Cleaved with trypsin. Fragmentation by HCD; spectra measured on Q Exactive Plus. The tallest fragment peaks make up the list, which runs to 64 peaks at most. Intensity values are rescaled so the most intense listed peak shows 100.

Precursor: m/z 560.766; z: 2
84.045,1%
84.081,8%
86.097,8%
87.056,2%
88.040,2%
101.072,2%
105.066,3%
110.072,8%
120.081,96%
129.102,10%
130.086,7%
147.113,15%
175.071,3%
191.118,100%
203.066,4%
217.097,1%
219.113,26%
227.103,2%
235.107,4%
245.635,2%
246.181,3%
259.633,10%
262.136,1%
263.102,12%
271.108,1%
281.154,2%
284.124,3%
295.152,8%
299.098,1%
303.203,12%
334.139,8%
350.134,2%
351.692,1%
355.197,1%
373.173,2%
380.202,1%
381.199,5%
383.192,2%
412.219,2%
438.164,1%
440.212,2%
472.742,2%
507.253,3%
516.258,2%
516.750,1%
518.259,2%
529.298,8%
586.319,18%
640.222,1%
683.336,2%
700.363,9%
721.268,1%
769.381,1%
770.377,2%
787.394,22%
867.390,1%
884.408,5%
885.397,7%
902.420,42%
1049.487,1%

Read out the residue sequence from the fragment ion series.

The neutral mass is 1119.517 Da for the 2+ precursor at m/z 560.766.

Stepping through the y ions from the C-terminus, beginning from water plus a proton (19.018):
y1 147.113: +128.095 = K
y2 246.181: +99.068 = V
y3 303.203: +57.022 = G
y5 529.298: +226.095 = possibly E + P (order not shown)
y6 586.319: +57.021 = G
y7 700.363: +114.044 = N
y8 787.394: +87.031 = S
y9 902.420: +115.026 = D
y10 1049.487: +147.067 = F
What remains between the final y ion and the whole peptide (MH+)? 71.04 = A

The b ladder begins at 1.007 (a proton) and is read from the N-terminus:
b2 219.113: +218.106 = possibly A + F (order not shown)
b3 334.139: +115.026 = D

These singly charged ions give only part of the sequence: AFDSNG[gap 226.095]GVK.

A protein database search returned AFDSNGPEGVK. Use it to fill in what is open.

- PE: calculated 226.095, observed 226.095
Calculated mass 1119.520 Da; observed 1119.517 Da.

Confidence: 0.99
What each peak is:
* 191.12 = a_2
* 120.08 = immonium F
* 902.42 = y_9
* 219.11 = b_2
* 787.39 = y_8
* 586.32 = y_6
* 147.11 = y_1
* 263.10 = int. FD
* 303.20 = y_3
* 129.10 = y_1-H2O
* 700.36 = y_7
* 84.08 = immonium K-NH3
* 529.30 = y_5
* 334.14 = b_3
* 130.09 = y_1-NH3
* 885.40 = y_9-NH3
* 884.41 = y_9-H2O
* 203.07 = int. DS
* 235.11 = int. FD-CO
* 284.12 = int. GPE
* 246.18 = y_2
* 175.07 = int. DS-CO
* 88.04 = immonium D
* 350.13 = int. FDS
* 683.34 = y_7-NH3
* 383.19 = int. PEGV
* 87.06 = immonium N
* 227.10 = int. PE
* 1049.49 = y_10
* 769.38 = y_8-H2O
* 84.05 = immonium E-H2O